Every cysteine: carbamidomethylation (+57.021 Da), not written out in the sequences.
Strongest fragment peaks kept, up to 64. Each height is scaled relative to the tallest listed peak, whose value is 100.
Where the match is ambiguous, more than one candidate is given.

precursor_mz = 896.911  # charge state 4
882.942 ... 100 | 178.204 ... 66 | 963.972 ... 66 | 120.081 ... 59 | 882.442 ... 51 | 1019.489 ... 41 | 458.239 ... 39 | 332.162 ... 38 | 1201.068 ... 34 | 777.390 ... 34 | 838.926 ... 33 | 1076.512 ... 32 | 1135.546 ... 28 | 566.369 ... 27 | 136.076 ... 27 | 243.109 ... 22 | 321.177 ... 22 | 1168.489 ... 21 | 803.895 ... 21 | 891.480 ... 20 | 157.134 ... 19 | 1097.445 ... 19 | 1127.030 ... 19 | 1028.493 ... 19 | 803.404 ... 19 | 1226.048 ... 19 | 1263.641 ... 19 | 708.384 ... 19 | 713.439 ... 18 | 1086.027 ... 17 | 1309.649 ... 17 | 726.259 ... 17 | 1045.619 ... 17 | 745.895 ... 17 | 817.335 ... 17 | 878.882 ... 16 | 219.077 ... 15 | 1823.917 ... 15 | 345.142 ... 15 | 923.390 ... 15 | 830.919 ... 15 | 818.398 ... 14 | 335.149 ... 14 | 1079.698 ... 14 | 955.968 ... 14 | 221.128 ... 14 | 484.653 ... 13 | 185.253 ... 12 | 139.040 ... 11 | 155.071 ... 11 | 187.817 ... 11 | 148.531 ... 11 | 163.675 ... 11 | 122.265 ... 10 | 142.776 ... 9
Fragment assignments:
mz,ion
321.177,y3 +SSK
458.239,y4 +H
708.384,y6 +HL
1263.641,y11
745.895,y13^2 +VQ
803.404,y14^2 +D
838.926,y15^2 +A
882.442,y16^2 +S
963.972,y17^2 +Y
1135.546,y20^2 +TNQ
332.162,b2 +LW(diox)
1097.445,b8
1168.489,b9 +A
1019.489,y18-NH3^2
1076.512,y19-NH3^2
1127.030,y20-NH3^2
243.109,int(NQ)
345.142,int(TDQ)
120.081,immonium F
136.076,immonium Y
882.942,y16^2+i
Potential peptides:
#1 LW(diox)TDQYEEAFTNQYSADVQNALEQHLHSSK (prob. 0.40)
Precursor neutral mass: 3583.615 Da

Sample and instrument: The sample was prepared from Homo sapiens. Experimental condition: material: cells; genotype: overexpression of Flag-tagged SETD5 and OGT; treatment: Thiamet-G (OGA inhibitor); extract: anti-FLAG immunoprecipitation, SETD5 gel band in-gel tryptic digest. Enzymatic digestion was performed using trypsin. Acquisition: HCD on Orbitrap Fusion Lumos.